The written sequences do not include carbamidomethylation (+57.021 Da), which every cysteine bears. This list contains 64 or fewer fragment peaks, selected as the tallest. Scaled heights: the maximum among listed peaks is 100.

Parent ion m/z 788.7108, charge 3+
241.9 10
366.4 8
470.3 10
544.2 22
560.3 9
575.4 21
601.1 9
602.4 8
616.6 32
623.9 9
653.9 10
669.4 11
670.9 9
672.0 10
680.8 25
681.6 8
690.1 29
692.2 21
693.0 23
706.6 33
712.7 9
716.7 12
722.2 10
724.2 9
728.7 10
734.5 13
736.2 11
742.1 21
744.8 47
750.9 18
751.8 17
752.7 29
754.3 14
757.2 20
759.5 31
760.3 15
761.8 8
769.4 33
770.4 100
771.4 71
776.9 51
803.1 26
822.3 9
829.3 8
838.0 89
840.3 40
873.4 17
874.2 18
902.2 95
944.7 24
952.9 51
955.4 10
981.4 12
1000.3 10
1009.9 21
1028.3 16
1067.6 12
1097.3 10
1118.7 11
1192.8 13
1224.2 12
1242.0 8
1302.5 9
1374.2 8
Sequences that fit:
* ETDDTGASVQEQRPTETTTGLK (good, 90%)
Elemental formula: C95H158N28O42 | Calculated monoisotopic mass: 2363.1088 Da | Precursor mass error: +0.7 ppm | Cleavages seen: 8 of 21 | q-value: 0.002
Assignments: 366.4 y7-H2O++, 544.2 b5-H2O+, 601.1 b6-H2O+, 616.6 y11++, 680.8 y12++, 690.1 b7+, 744.8 y13++, 838.0 y15++, 902.2 y17++, 952.9 y18++, 1009.9 y19++, 1067.6 y20++

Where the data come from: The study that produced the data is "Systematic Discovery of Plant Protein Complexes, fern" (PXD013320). Species of origin: Ceratopteris richardii. Experimental condition: run type: fraction series; material: frond extract; extract: native extract, size exclusion chromatography. Proteolysis was carried out with trypsin. The instrument was Orbitrap Fusion. Fragment m/z values are accurate only to about 0.5.